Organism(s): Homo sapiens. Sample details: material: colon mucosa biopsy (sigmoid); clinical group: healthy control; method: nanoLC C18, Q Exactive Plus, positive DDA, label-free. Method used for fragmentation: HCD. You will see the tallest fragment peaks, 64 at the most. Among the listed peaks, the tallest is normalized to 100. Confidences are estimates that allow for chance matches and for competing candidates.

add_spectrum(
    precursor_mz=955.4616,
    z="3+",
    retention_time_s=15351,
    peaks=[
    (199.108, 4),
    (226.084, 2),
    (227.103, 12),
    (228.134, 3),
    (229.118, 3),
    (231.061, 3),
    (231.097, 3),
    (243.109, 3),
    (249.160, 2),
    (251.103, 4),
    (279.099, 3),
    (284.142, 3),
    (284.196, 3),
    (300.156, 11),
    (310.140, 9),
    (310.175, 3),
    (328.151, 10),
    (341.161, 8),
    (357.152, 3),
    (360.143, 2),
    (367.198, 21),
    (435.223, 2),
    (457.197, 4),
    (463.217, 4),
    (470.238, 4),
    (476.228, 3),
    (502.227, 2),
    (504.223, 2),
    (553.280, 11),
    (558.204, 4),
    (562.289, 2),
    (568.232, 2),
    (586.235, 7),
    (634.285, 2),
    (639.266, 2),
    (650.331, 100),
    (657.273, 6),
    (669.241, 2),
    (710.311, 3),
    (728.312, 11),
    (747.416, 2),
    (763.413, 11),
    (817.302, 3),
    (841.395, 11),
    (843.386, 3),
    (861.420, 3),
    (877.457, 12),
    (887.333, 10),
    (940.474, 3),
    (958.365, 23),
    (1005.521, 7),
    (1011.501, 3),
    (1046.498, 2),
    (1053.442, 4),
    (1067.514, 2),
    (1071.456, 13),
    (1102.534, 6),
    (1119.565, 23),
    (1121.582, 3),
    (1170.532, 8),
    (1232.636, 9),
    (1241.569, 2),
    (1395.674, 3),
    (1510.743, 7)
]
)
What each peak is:
  310.175 y2
  367.198 y3
  553.280 y4
  650.331 y5
  763.413 y6
  877.457 y7
  1005.521 y8
  1119.565 y9
  1232.636 y10
  1510.743 y12
  231.061 b2
  558.204 b5
  887.333 b8
  958.365 b9
  1071.456 b10
  1170.532 b11
  1241.569 b12
  1102.534 y9-NH3
  669.241 b6-H2O
  1053.442 b10-H2O
  199.108 internal PE-CO
  227.103 internal PE
  228.134 internal IN
  229.118 internal ID
  231.097 internal ET
  243.109 internal NQ
  251.103 internal DY-CO
  279.099 internal DY
  284.142 internal PW
  284.196 internal ALV
  300.156 internal AID
  310.140 internal PET-H2O
  328.151 internal PET
  341.161 internal PWG
  357.152 internal NQN
  360.143 internal ETE
  457.197 internal PETE
  463.217 internal AIDY
  470.238 internal INQN
  504.223 internal PWGY
  586.235 internal PETEE
  657.273 internal PETEEA
Suggested sequence: DDPETEEAALVAIDYINQNLPWGYK - 99%
Chemical formula: C129H190N30O44 | Calculated mass: 2863.3552 Da | Matched intensity: 84% | Organism: Homo sapiens | Order not fixed by the main ion series: P3-T5, E6-A8, D14-Y15, Y24-K25